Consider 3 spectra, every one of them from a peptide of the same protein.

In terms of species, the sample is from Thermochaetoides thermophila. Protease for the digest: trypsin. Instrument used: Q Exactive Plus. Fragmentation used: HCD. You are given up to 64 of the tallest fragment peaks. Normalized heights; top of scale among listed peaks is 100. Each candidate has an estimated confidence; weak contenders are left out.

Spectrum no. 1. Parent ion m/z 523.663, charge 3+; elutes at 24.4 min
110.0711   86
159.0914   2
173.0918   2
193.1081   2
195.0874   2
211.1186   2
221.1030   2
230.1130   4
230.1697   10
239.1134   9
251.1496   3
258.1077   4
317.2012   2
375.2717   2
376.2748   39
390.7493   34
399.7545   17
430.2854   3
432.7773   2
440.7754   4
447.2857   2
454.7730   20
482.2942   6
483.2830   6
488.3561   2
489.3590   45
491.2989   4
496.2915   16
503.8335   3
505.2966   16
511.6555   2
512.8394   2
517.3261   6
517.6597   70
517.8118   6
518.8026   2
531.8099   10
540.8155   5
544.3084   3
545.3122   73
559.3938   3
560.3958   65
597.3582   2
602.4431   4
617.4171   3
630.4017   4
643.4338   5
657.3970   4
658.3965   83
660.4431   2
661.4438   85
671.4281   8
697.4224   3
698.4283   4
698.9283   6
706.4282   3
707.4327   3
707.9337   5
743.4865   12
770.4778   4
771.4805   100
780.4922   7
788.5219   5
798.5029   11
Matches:
#1 (+229.16)-SLDLLHTAIK(+229.16), probability 0.99
Labelled peaks:
- y1, 376.2748
- y2, 489.3590
- y3, 560.3958
- y4, 661.4438
- y5, 798.5029
- y5++, 399.7545
- y7++, 512.8394
- b1, 317.2012
- b2, 430.2854
- b3, 545.3122
- b4, 658.3965
- b5, 771.4805
- b6++, 454.7730
- b7++, 505.2966
- b8++, 540.8155
- b9++, 597.3582
- y4-H2O, 643.4338
- y5-H2O, 780.4922
- y5-H2O++, 390.7493
- y7-H2O++, 503.8335
- b7-H2O++, 496.2915
- b8-H2O++, 531.8099
- a4, 630.4017
- a5, 743.4865
- precursor-H2O+++, 517.6597
- internal TA, 173.0918
- internal HT-CO, 211.1186
- internal HT-H2O, 221.1030
- internal HT, 239.1134
- internal LH, 251.1496
- H immonium, 110.0711
- whole tag, 230.1697

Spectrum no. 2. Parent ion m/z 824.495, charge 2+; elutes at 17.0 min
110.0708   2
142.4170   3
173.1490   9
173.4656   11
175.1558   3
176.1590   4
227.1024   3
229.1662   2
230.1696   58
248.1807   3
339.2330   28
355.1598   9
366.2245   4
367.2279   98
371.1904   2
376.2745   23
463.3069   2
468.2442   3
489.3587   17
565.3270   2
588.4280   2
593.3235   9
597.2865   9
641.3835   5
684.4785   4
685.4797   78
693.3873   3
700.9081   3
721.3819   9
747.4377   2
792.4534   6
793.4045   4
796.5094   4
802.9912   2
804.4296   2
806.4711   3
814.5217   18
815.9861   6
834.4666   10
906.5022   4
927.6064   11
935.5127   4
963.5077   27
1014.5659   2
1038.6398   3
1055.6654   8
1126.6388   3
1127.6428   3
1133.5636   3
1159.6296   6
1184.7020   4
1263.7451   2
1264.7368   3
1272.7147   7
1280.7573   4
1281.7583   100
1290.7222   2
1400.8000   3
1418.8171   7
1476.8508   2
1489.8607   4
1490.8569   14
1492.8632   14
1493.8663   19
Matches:
#1 (+229.16)-HPEQLEPVLK(+229.16), probability 0.99
Labelled peaks:
- y1, 376.2745
- y2, 489.3587
- y3, 588.4280
- y4, 685.4797
- y5, 814.5217
- y6, 927.6064
- y7, 1055.6654
- y8, 1184.7020
- y9, 1281.7583
- y9++, 641.3835
- b1, 367.2279
- b3, 593.3235
- b4, 721.3819
- b5, 834.4666
- b6, 963.5077
- b8, 1159.6296
- b9, 1272.7147
- y5-H2O, 796.5094
- y7-NH3, 1038.6398
- y9-H2O, 1263.7451
- y9-NH3, 1264.7368
- a1, 339.2330
- a3, 565.3270
- a4, 693.3873
- a5, 806.4711
- a6, 935.5127
- precursor-NH3++, 815.9861
- internal PE, 227.1024
- internal PEQ, 355.1598
- internal EQL, 371.1904
- internal PEQL, 468.2442
- internal PEQLE, 597.2865
- H immonium, 110.0708
- whole tag, 230.1696

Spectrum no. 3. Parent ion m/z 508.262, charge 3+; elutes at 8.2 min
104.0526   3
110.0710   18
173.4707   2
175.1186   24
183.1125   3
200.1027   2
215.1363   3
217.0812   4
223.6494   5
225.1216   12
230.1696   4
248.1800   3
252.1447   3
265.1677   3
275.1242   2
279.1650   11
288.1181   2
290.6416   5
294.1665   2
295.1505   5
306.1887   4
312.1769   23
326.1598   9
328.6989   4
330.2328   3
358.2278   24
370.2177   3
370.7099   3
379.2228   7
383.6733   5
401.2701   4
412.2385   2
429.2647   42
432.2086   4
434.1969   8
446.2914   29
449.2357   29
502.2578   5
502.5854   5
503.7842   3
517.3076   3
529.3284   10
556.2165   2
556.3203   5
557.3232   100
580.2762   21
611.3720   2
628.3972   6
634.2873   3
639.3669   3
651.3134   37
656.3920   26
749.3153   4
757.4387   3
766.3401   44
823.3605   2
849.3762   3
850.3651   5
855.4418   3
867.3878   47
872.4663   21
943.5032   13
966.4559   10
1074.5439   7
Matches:
#1 (+229.16)-QAQVTDAMHHR, probability 0.99
Labelled peaks:
- y1, 175.1186
- y2, 312.1769
- y3, 449.2357
- y3++, 225.1216
- y4, 580.2762
- y4++, 290.6416
- y5, 651.3134
- y5++, 326.1598
- y6, 766.3401
- y6++, 383.6733
- y7, 867.3878
- y7++, 434.1969
- y8, 966.4559
- b1, 358.2278
- b2, 429.2647
- b3, 557.3232
- b4, 656.3920
- b5, 757.4387
- b6, 872.4663
- b7, 943.5032
- b8, 1074.5439
- y2-H2O, 294.1665
- y2-NH3, 295.1505
- y3-NH3, 432.2086
- y5-NH3, 634.2873
- y6-NH3, 749.3153
- y7-H2O, 849.3762
- y7-NH3, 850.3651
- b2-NH3, 412.2385
- b4-NH3, 639.3669
- b6-NH3, 855.4418
- a1, 330.2328
- a2, 401.2701
- a3, 529.3284
- a4, 628.3972
- precursor-H2O+++, 502.2578
- precursor-NH3+++, 502.5854
- internal AQ, 200.1027
- internal TD, 217.0812
- internal HH, 275.1242
- internal TDA, 288.1181
- M immonium, 104.0526
- H immonium, 110.0710
- whole tag, 230.1696

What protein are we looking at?
5-methyltetrahydropteroyltriglutamate--homocysteine S-methyltransferase (CTHT_0023250, G0S4R4, Chaetomium thermophilum).

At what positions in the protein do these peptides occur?
HPEQLEPVLK (274-283), SLDLLHTAIK (309-318), QAQVTDAMHHR (406-416).

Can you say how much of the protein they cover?
4% of the sequence (31 out of 769 residues).